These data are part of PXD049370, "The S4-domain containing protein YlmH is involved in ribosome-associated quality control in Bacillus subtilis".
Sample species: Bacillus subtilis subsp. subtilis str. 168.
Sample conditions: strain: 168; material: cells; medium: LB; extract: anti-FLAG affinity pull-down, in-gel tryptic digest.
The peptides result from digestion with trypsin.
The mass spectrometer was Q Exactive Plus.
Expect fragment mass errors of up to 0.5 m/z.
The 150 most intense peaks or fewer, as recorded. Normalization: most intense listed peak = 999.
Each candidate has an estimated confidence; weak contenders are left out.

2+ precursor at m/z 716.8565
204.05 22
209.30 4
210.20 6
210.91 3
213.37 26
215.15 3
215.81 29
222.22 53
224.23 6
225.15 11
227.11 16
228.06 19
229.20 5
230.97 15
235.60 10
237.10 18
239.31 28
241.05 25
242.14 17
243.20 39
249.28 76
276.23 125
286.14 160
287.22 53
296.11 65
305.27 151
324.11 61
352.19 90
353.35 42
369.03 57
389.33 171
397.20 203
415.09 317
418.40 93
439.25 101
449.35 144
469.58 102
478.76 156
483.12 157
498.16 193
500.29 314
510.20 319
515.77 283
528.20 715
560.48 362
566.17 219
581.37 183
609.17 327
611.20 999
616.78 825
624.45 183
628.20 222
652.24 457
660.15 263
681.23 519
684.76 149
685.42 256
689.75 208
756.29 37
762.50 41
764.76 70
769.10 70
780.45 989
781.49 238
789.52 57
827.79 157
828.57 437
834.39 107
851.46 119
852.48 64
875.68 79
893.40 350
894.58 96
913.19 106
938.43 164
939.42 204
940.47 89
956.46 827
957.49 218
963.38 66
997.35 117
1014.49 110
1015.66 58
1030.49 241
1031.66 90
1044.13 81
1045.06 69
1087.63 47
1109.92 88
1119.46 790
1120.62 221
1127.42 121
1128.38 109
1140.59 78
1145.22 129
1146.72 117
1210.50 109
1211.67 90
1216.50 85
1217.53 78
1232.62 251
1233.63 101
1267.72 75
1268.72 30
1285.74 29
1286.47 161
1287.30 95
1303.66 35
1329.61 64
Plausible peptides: {"LSLYQM[+15.9949]EYLEK": "99%"}
Chemical formula: C65H101N13O21S
Precursor mass error: +2.0 ppm
Explained intensity: 36%
Bonds covered: 8 of 10
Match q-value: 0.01
Source protein: Probable ribosomal RNA small subunit methyltransferase B (rsmB, P94464)
Location: 83-93
Protein's organism: Bacillus subtilis
Neutral mass: 1431.698 Da
Order taken from the database: L1-S2, E7-Y8
Explained peaks: [(276.23, "y2"), (389.33, "y3"), (681.23, "y5"), (828.57, "y6"), (415.09, "y6^2+"), (956.46, "y7"), (478.76, "y7^2+"), (1119.46, "y8"), (560.48, "y8^2+"), (1232.62, "y9"), (616.78, "y9^2+"), (1286.47, "b10"), (938.43, "y7-18"), (939.42, "y7-17"), (296.11, "b3-18"), (1140.59, "b9-17"), (286.14, "a3"), (449.35, "a4"), (940.47, "y7-17 isotope"), (957.49, "y7 isotope"), (1120.62, "y8 isotope"), (1233.63, "y9 isotope"), (1287.30, "b10 isotope")]